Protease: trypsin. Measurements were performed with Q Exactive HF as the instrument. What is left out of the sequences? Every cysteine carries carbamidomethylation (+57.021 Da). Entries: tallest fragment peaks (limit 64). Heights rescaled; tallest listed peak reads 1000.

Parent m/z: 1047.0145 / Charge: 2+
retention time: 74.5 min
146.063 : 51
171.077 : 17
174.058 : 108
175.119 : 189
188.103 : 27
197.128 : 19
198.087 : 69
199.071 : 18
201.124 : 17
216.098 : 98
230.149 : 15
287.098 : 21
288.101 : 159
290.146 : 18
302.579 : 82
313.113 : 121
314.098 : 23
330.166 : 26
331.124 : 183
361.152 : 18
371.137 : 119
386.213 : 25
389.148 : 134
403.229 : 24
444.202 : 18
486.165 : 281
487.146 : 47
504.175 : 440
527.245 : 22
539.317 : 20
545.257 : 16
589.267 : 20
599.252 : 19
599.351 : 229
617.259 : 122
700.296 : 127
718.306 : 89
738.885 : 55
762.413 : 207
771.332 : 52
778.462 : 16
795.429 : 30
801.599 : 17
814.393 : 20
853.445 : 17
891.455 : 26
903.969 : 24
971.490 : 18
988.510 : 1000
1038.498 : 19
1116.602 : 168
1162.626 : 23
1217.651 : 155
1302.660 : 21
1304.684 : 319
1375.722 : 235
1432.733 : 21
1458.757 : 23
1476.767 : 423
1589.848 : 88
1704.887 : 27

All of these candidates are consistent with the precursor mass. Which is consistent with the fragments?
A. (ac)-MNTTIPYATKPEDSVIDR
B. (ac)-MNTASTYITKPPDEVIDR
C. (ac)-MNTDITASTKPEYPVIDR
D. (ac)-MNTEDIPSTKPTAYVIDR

C ((ac)-MNTDITASTKPEYPVIDR). Series b and y, matched ions: 7 for A, 7 for B, 22 for C and 7 for D.

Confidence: confident, 99%
Ions assigned:
  146.06 a1
  174.06 b1
  175.12 y1
  188.10 internal NT-28
  197.13 internal PV
  198.09 internal NT-18
  216.10 internal NT
  230.15 internal TK
  288.10 b2
  290.15 y2
  313.11 internal NTD-18
  330.17 internal TDI
  331.12 internal NTD
  361.15 a3
  371.14 b3-18
  389.15 b3
  403.23 y3
  486.17 b4-18
  487.15 b4-17
  504.18 b4
  589.27 a5
  599.25 b5-18
  599.35 y5
  617.26 b5
  700.30 b6-18
  718.31 b6
  738.89 y13^2+
  762.41 y6
  771.33 b7-18
  795.43 y14^2+
  891.46 y7
  971.49 y8-17
  988.51 y8
  1038.50 p-17^2+
  1116.60 y9
  1217.65 y10
  1304.68 y11
  1375.72 y12
  1458.76 y13-18
  1476.77 y13
  1589.85 y14
  1704.89 y15